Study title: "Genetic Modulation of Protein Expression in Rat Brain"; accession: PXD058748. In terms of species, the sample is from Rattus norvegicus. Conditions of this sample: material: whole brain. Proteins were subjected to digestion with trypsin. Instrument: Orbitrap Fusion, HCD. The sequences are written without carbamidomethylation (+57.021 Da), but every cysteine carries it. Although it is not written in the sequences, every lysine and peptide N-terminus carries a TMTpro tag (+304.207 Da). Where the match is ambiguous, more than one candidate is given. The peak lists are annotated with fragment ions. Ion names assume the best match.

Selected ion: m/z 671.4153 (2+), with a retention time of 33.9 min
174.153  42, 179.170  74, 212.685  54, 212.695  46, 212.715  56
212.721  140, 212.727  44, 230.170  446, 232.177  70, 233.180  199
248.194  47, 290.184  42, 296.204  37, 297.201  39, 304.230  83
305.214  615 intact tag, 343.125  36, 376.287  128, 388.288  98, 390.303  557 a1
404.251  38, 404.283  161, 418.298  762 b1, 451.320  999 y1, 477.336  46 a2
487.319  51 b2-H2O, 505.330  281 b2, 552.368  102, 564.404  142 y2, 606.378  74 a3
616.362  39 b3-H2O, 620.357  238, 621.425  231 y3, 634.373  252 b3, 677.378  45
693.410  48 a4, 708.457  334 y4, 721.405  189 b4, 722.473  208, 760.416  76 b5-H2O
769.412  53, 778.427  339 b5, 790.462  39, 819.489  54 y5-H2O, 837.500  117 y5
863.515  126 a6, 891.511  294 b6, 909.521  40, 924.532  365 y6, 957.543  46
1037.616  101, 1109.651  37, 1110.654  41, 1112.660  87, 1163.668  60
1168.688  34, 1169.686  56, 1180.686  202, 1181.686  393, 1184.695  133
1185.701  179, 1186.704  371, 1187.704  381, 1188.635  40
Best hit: ISESGIK [secure, 99%]
PTMs: only the fixed ones | Formula: C47[13C]14H106N10[15N]4O18 | Calculated monoisotopic mass: 1340.8161 Da | Error: -0.0 ppm | Explained intensity: 56% | Bonds covered: 6 of 6 | From protein: Exocyst complex component 4 (Exoc4, Q62824) | Residues: 863-869 | Order taken from the database: none